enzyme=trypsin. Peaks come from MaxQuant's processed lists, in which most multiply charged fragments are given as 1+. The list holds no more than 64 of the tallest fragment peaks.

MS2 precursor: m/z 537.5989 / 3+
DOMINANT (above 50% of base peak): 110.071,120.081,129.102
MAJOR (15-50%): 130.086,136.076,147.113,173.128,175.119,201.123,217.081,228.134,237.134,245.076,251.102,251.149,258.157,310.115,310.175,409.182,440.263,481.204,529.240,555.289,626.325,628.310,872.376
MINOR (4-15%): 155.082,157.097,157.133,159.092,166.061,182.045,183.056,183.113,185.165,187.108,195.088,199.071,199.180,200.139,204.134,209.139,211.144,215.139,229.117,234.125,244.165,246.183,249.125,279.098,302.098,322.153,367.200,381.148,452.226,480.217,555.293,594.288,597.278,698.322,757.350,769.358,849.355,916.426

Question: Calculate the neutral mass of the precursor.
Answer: The calculation (m/z − 1.00728) × 3 returns 1609.775 Da.

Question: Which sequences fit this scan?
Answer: DYIHVEDLADGHVK (prob. 99%)

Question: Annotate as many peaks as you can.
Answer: 147.113 is y1; 246.183 is y2; 440.263 is y4; 555.289 is y5; 626.325 is y6; 279.098 is b2; 529.240 is b4; 628.310 is b5; 757.350 is b6; 872.376 is b7; 129.102 is y1-H2O; 130.086 is y1-NH3; 251.102 is a2; 310.115 is int. DGH; 409.182 is int. DGHV; 481.204 is int. HVED; 110.071 is imm H; 136.076 is imm Y

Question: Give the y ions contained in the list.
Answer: y1, y2, y4, y5 and y6.

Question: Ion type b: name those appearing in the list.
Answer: b2, b4, b5, b6 and b7.

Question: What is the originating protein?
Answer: UDP-glucose 4-epimerase (LOC118277511, A0A9R0EYD9, Spodoptera frugiperda), residues 255 to 268 (other genes whose proteins hold it: 1).